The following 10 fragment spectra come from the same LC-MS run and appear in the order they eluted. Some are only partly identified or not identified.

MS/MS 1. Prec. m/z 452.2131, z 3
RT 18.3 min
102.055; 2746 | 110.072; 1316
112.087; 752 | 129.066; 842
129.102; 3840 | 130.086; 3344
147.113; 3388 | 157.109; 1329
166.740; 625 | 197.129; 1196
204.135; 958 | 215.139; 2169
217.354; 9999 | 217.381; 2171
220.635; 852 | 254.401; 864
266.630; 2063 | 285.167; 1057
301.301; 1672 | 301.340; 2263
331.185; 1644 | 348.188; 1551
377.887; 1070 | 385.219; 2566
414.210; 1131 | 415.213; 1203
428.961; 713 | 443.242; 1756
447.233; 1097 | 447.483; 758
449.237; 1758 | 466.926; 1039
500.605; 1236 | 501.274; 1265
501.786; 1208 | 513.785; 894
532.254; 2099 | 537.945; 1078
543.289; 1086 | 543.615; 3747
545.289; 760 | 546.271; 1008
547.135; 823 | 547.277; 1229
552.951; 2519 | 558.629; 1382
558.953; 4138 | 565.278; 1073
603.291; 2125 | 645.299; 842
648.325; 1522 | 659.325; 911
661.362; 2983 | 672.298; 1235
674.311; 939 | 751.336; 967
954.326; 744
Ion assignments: y1 +K = 147.113 | y2 +G = 204.135 | y4 +GS = 348.188 | y5 +T = 449.237 | y7 +AQ = 648.325 | y8 +C = 751.336 | b3 +RDL = 385.219 | b4 +M(ox) = 532.254 | b4++ = 266.630 | b5 +A = 603.291 | y1-H2O = 129.102 | y1-NH3 = 130.086 | R-NH3 immonium = 112.087
Ranked matches: {"RDLM(ox)ACAQTGSGK selected as M+1": 0.99}
PTMs: oxidation on M4 | Explained intensity: 28% | Backbone bonds with an ion: 8 of 12 | Order not fixed by the main ion series: R1-L3, A7-Q8, G10-S11

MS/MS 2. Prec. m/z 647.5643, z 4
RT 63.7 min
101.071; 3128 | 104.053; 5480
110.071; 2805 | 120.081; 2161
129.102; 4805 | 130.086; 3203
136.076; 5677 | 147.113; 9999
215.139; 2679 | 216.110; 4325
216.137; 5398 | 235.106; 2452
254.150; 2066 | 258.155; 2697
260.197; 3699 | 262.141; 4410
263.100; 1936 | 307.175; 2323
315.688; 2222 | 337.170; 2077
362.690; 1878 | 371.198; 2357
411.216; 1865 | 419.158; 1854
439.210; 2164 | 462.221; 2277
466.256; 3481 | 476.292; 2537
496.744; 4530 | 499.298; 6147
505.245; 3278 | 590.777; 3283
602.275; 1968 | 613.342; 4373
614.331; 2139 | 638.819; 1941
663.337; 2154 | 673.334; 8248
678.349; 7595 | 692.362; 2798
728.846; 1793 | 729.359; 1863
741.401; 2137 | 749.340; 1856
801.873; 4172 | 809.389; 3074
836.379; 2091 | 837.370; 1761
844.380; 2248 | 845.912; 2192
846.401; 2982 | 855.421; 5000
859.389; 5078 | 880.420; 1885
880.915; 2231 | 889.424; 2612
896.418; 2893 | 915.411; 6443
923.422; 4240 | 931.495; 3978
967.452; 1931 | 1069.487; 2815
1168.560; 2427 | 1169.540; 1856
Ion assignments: y1 +K = 147.113 | y2 +I = 260.197 | y4 +CL = 476.292 | y6 +SD = 678.349 | y7 +M = 809.389 | y8 +S = 896.418 | y9 +A = 967.452 | y14++ = 801.873 | y15++ +N(deam) = 859.389 | y16++ +Q = 923.422 | b2 +TR = 258.155 | b4 +LQ = 499.298 | b5 +N = 613.342 | b5++ = 307.175 | b6 +Q = 741.401 | b11++ = 663.337 | b14++ +MYA = 845.912 | b15++ +S = 889.424 | y1-H2O = 129.102 | y1-NH3 = 130.086 | b6-NH3++ = 362.690 | b15-H2O++ = 880.420 | b15-NH3++ = 880.915 | internal-YA = 235.106 | internal-SDCL = 419.158 | Q immonium = 101.071 | M immonium = 104.053 | Y immonium = 136.076
Ranked matches: {"TRLQNQQN(deam)GQRMYASMSDCLIK selected as M+1": 0.90}
PTMs: deamidation on N8 | Explained intensity: 49% | Backbone bonds with an ion: 14 of 21 | Organism: Mus musculus | Order not fixed by the main ion series: T1-R2, L3-Q4, G9-R11, M12-Y13, S17-D18, C19-L20

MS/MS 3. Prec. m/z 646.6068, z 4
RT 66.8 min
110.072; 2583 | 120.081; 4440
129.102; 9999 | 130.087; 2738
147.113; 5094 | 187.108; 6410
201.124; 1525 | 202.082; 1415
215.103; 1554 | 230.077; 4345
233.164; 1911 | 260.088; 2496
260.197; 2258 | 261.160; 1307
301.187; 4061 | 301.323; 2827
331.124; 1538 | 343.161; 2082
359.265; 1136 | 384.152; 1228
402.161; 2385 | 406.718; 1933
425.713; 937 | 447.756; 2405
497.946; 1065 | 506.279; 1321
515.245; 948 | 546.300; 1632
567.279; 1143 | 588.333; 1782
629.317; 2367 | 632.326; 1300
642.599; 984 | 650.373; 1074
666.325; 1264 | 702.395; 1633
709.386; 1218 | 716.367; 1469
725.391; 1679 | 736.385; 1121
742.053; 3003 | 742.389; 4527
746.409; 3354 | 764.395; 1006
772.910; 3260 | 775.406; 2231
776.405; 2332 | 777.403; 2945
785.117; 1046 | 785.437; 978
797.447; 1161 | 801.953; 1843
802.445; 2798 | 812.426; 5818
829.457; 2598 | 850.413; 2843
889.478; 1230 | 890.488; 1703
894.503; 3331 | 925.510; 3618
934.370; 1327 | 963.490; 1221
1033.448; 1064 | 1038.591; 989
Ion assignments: y1 +K = 147.113 | y2 +L = 260.197 | y3 +V = 359.265 | y5 +ND = 588.333 | y6 +H = 725.391 | y7 +S = 812.426 | y7++ = 406.718 | y8 +I = 925.510 | y9 +L = 1038.591 | y13++ = 746.409 | y13+++ = 497.946 | y20+++ = 785.117 | b2 +ND = 230.077 | b3 +I = 343.161 | b7 = 850.413 | b7++ = 425.713 | b8 +I = 963.490 | b9++ +K = 546.300 | b12++ +PEN = 716.367 | b13++ +L = 772.910 | b14++ +L = 829.457 | b19+++ = 742.053 | y1-H2O = 129.102 | y1-NH3 = 130.087 | y14-NH3++ = 801.953 | b13-NH3++ = 764.395 | a2 = 202.082 | internal-DV-CO = 187.108 | internal-IS = 201.124 | internal-DV = 215.103 | H immonium = 110.072 | b19+++ iso1 = 742.389
Ranked matches: {"NDIVHRDIKPENLLISHNDVLK selected as M+1": 0.99}
PTMs: none | Explained intensity: 59% | Backbone bonds with an ion: 14 of 21 | Organism: Mus musculus | Order not fixed by the main ion series: N1-D2, V4-D7, P10-N12, N18-D19

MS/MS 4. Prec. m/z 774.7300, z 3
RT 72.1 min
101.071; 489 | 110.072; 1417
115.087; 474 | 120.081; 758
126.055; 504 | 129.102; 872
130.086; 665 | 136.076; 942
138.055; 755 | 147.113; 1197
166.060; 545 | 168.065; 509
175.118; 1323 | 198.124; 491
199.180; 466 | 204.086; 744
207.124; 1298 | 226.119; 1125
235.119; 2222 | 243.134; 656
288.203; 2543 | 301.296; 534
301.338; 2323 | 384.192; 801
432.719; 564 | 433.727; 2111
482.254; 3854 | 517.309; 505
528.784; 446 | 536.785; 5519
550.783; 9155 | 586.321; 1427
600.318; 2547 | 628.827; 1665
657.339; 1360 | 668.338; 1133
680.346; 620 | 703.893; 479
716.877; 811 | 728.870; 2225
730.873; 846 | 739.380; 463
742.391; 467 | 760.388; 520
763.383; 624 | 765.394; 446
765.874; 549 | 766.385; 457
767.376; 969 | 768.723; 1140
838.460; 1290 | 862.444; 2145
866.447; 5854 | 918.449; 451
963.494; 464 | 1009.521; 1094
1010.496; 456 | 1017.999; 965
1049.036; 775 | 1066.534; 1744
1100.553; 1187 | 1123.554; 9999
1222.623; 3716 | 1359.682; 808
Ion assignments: y1 +R = 175.118 | y2 +L = 288.203 | y8 = 862.444 | y9 +F = 1009.521 | y10 +G = 1066.534 | y11 +G = 1123.554 | y12 +V = 1222.623 | y13 +H = 1359.682 | y13++ = 680.346 | y14++ +P = 728.870 | y19++ = 1049.036 | b2 +PQ = 226.119 | b6 = 767.376 | b6++ = 384.192 | b7 +V = 866.447 | b7++ = 433.727 | b8 +P = 963.494 | b8++ = 482.254 | b9 +H = 1100.553 | b9++ = 550.783 | b10++ +V = 600.318 | b11++ +G = 628.827 | b12++ +G = 657.339 | b13++ +F = 730.873 | b19++ = 1017.999 | a2 = 198.124 | a6 = 739.380 | precursor-H2O+++ = 768.723 | internal-PH-CO = 207.124 | internal-PH = 235.119 | internal-EL = 243.134 | Q immonium = 101.071 | H immonium = 110.072 | F immonium = 120.081
Ranked matches: {"PQQQREVPHVGGFGCTLAELR": 0.99}
PTMs: none | Explained intensity: 72% | Backbone bonds with an ion: 11 of 20 | Organism: Mus musculus | Order not fixed by the main ion series: P1-Q2, Q3-E6, G14-E19

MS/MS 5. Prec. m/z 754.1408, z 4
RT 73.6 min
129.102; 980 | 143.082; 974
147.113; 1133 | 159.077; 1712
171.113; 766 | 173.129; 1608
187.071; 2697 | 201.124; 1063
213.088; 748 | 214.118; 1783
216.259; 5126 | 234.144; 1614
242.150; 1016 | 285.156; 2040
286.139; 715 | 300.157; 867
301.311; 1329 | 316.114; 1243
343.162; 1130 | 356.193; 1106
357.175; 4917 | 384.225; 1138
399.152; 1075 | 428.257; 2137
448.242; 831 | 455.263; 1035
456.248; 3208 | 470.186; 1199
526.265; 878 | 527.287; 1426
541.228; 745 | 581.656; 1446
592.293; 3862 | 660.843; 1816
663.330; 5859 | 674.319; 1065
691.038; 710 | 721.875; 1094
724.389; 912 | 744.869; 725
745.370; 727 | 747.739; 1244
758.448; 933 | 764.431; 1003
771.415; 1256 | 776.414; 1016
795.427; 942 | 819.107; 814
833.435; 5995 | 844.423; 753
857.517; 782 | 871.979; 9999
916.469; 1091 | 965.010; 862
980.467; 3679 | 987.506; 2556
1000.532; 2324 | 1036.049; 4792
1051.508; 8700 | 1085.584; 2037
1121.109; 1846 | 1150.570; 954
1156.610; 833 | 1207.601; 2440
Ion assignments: y1 +K = 147.113 | y6 = 758.448 | y7 +V = 857.517 | y17++ = 871.979 | y17+++ = 581.656 | y19++ +AD = 965.010 | y20++ +A = 1000.532 | y21++ +A = 1036.049 | y21+++ = 691.038 | y22++ +V = 1085.584 | y23++ +A = 1121.109 | y23+++ = 747.739 | y24++ +A = 1156.610 | y24+++ = 771.415 | b2 +DA = 187.071 | b3 +E = 316.114 | y1-H2O = 129.102 | b4-H2O = 399.152 | b5-H2O = 470.186 | b6-H2O = 541.228 | a2 = 159.077 | internal-AAA = 214.118 | internal-AAV = 242.150 | internal-AAAA = 285.156
Ranked matches: {"DAETAAAAAAVAAADPRGASSSSGVVVQVREK selected as M+1": 0.90}
PTMs: none | Explained intensity: 36% | Backbone bonds with an ion: 12 of 31 | Organism: Mus musculus | Order not fixed by the main ion series: D1-A2, T4-A8, A14-D15, P16-V25, V27-E31

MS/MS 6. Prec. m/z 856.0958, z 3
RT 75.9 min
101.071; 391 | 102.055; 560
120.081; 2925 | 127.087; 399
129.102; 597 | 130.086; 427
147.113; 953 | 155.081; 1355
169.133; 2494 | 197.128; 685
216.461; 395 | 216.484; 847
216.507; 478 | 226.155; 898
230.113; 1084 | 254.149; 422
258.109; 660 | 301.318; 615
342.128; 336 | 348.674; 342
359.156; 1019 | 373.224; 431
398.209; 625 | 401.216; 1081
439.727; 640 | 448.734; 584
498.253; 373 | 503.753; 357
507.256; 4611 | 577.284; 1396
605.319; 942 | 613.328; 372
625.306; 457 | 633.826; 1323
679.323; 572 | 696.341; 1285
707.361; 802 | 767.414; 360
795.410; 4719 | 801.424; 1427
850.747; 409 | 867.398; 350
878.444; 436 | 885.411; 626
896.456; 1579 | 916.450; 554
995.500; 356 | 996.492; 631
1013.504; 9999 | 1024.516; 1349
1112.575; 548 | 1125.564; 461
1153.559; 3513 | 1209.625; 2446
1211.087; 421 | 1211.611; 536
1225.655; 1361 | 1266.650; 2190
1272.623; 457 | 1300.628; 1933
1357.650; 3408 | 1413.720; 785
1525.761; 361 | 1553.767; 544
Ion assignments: y1 +K = 147.113 | y6 = 801.424 | y6++ = 401.216 | y7 +D = 916.450 | y8 +P = 1013.504 | y8++ = 507.256 | y9 +V = 1112.575 | y10 +P = 1209.625 | y10++ = 605.319 | y11 +G = 1266.650 | y11++ = 633.826 | y12 +F = 1413.720 | y12++ = 707.361 | b6 = 625.306 | b7 +A = 696.341 | b7++ = 348.674 | b8 +V = 795.410 | b8++ = 398.209 | b9 +T = 896.456 | b9++ = 448.734 | b10 +Q = 1024.516 | b11 +E = 1153.559 | b11++ = 577.284 | b12 +F = 1300.628 | b13 +G = 1357.650 | b13++ = 679.323 | b15 +PV = 1553.767 | y1-H2O = 129.102 | y1-NH3 = 130.086 | y8-H2O = 995.500 | y8-H2O++ = 498.253 | b9-H2O = 878.444 | b9-H2O++ = 439.727 | b10-H2O++ = 503.753 | a8 = 767.414 | a11 = 1125.564 | internal-GP-CO = 127.087 | internal-GP = 155.081 | internal-PV-CO = 169.133 | internal-PV = 197.128 | internal-TQ = 230.113 | internal-GPV = 254.149 | internal-QE = 258.109 | internal-TQE = 359.156 | Q immonium = 101.071 | E immonium = 102.055 | F immonium = 120.081
Ranked matches: {"AN(-nh3)SVRNAVTQEFGPVPDTARYYK": 0.35, "ANSVRN(-nh3)AVTQEFGPVPDTARYYK": 0.35}
Too few site-determining ions to place the modification firmly.

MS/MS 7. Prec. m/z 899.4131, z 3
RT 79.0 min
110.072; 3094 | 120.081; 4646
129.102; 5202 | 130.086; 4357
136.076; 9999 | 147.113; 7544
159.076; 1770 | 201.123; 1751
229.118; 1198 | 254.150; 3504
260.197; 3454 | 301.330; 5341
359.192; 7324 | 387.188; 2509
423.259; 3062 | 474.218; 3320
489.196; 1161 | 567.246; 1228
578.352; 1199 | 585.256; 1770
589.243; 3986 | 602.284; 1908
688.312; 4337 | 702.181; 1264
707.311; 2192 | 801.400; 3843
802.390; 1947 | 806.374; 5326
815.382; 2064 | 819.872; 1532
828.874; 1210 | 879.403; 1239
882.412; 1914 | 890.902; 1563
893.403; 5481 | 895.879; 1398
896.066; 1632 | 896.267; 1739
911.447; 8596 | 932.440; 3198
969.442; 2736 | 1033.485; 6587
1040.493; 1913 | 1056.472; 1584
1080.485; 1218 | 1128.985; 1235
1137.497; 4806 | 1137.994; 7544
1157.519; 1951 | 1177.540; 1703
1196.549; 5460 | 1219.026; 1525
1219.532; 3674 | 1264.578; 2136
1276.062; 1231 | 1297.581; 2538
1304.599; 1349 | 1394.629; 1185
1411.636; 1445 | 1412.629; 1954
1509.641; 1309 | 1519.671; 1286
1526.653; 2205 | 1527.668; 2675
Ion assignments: y1 +K = 147.113 | y2 +L = 260.197 | y3 +Y = 423.259 | y7 = 911.447 | y8 +E = 1040.493 | y9 +H = 1177.540 | y10 +S = 1264.578 | b6 = 707.311 | b7 +V = 806.374 | b8 +Y = 969.442 | b9 +S = 1056.472 | b10 +T = 1157.519 | b11 +F = 1304.599 | b13 +QS = 1519.671 | b14++ +H = 828.874 | b15++ +E = 893.403 | b19++ = 1137.497 | b20++ +Y = 1219.026 | y1-H2O = 129.102 | y1-NH3 = 130.086 | y11-NH3++ = 688.312 | b14-H2O++ = 819.872 | b19-NH3++ = 1128.985 | internal-PEFD = 489.196 | H immonium = 110.072 | F immonium = 120.081 | Y immonium = 136.076 | b19++ iso1 = 1137.994 | b20++ iso1 = 1219.532
Ranked matches: {"SRGEYNVYSTFQSHEPEFDYLK": 0.99}
PTMs: none | Explained intensity: 55% | Backbone bonds with an ion: 13 of 21 | Order not fixed by the main ion series: S1-N6, P16-D19

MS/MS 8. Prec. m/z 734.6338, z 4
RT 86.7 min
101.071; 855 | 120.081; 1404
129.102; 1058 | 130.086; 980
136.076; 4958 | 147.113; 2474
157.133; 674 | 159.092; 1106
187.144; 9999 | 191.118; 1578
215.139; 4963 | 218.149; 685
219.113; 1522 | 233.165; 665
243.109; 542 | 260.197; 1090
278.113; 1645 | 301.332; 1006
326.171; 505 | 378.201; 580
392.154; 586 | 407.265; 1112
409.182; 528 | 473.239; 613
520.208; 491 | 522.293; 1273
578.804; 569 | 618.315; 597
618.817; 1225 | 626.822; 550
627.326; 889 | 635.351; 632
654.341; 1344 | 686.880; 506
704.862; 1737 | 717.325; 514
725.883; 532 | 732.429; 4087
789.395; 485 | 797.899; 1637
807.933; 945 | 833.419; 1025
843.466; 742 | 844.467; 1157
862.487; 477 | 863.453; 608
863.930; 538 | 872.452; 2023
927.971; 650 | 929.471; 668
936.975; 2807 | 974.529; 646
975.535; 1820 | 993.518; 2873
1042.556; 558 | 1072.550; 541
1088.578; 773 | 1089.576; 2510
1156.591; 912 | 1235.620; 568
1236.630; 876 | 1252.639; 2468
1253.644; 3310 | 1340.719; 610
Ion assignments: y1 +K = 147.113 | y2 +A = 218.149 | y12 = 1236.630 | y12++ = 618.817 | y13++ +A = 654.341 | y14++ +T = 704.862 | y15++ +W = 797.899 | y16++ +A = 833.419 | b8 = 929.471 | b9 +I = 1042.556 | b10 +N = 1156.591 | b10++ = 578.804 | b11++ +L = 635.351 | b12 +A = 1340.719 | y1-H2O = 129.102 | y1-NH3 = 130.086 | y15-NH3++ = 789.395 | y21-H2O++ = 1088.578 | b11-NH3 = 1252.639 | b11-NH3++ = 626.822 | F immonium = 120.081 | W immonium = 159.092 | b11-NH3++ iso1 = 627.326 | b11-NH3 iso1 = 1253.644
Ranked matches: {"VNERIETSINLAWTAGSN(deam)NTRFGIAAK selected as M+1": 0.55, "VNERIETSINLAWTAGSNN(deam)TRFGIAAK selected as M+1": 0.35}
Organism: Mus musculus

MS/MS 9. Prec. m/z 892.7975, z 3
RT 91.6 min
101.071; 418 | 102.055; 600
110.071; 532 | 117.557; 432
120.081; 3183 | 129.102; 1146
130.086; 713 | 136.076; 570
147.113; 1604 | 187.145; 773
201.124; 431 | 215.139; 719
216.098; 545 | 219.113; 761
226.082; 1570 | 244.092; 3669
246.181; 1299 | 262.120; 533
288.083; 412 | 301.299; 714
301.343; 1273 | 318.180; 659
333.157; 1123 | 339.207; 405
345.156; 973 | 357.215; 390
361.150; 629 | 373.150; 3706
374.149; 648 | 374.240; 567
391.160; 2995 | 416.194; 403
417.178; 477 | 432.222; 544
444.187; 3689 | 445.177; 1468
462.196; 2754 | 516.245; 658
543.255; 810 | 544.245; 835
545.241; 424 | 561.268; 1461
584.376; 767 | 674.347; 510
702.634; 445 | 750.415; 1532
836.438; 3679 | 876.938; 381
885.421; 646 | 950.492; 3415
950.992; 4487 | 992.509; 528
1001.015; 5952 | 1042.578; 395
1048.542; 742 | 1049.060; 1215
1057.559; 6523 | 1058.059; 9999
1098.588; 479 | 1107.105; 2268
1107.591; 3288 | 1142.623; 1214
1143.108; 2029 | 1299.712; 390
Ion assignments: y1 +K = 147.113 | y2 +V = 246.181 | y3 +Q = 374.240 | y5 +PL = 584.376 | y14++ = 750.415 | y16++ +GD = 836.438 | y18++ +ID = 950.492 | y19++ +T = 1001.015 | y20++ +L = 1057.559 | b2 +EN = 244.092 | b3 +F = 391.160 | b4 +A = 462.196 | b5 +V = 561.268 | b6 +L = 674.347 | y1-H2O = 129.102 | y1-NH3 = 130.086 | y3-NH3 = 357.215 | y19-NH3++ = 992.509 | y21-NH3++ = 1098.588 | b2-H2O = 226.082 | b3-H2O = 373.150 | b4-H2O = 444.187 | b5-H2O = 543.255 | b5-NH3 = 544.245 | a1 = 102.055 | a2 = 216.098 | internal-LT-CO = 187.145 | internal-LT = 215.139 | internal-FA = 219.113 | internal-NF = 262.120 | internal-DGD = 288.083 | internal-FAV = 318.180 | internal-NFA = 333.157 | internal-NFAV = 432.222 | Q immonium = 101.071 | F immonium = 120.081 | y18++ iso1 = 950.992 | y20++ iso1 = 1058.059
Ranked matches: {"ENFAVLTIDGDEASAVRTNSPLQVK selected as M+2": 0.99}
PTMs: none | Explained intensity: 77% | Backbone bonds with an ion: 12 of 24 | Organism: Mus musculus | Order not fixed by the main ion series: E1-N2, I8-D9, G10-D11, E12-S20, P21-L22

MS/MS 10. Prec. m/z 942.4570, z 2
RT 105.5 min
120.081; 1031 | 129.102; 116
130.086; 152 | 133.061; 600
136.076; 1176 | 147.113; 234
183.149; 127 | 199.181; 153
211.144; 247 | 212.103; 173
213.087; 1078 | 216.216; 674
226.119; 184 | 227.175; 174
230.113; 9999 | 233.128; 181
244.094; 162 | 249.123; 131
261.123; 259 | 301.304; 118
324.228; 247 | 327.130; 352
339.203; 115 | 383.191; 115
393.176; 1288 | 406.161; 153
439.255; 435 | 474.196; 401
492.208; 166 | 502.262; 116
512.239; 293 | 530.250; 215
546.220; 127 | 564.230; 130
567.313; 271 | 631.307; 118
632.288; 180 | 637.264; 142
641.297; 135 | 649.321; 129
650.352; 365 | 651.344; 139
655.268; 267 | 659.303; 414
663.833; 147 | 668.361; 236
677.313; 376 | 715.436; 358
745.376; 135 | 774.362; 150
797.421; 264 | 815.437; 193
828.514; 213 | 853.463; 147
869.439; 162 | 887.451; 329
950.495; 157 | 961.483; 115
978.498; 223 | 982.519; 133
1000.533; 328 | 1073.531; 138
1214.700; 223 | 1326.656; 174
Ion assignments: y1 +N = 133.061 | y2 +P = 230.113 | y3 +Y = 393.176 | y5 +TF = 641.297 | b5 = 530.250 | b6 +F = 677.313 | b7 +P = 774.362 | b8 +L = 887.451 | b9 +I = 1000.533 | y2-H2O = 212.103 | y2-NH3 = 213.087 | b4-H2O = 383.191 | b5-H2O = 512.239 | b6-H2O = 659.303 | b8-H2O = 869.439 | b9-H2O = 982.519 | b12-H2O = 1326.656 | a6 = 649.321 | internal-PL-CO = 183.149 | internal-LI-CO = 199.181 | internal-PL = 211.144 | internal-LI = 227.175 | internal-YP-CO = 233.128 | internal-DQ = 244.094 | internal-TF = 249.123 | internal-YP = 261.123 | internal-PLI = 324.228 | internal-EEF = 406.161 | internal-PLID = 439.255 | internal-DQTF = 492.208 | internal-PLIDQ = 567.313 | internal-PLIDQT = 668.361 | F immonium = 120.081 | Y immonium = 136.076
Ranked matches: {"LGTEEFPLIDQTFYPN": 0.99}
PTMs: none | Explained intensity: 77% | Backbone bonds with an ion: 9 of 15 | Organism: Mus musculus | Order not fixed by the main ion series: L1-E5, D10-Q11, T12-F13

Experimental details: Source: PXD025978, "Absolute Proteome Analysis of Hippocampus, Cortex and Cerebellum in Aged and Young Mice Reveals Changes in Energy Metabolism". The sample under study is from Mus musculus. Conditions of this sample: strain: C57BL/10J; extract: SDS lysate, MED FASP LysC and trypsin digest. The protease here was trypsin. Precursors were fragmented using HCD; instrument: Q Exactive HF.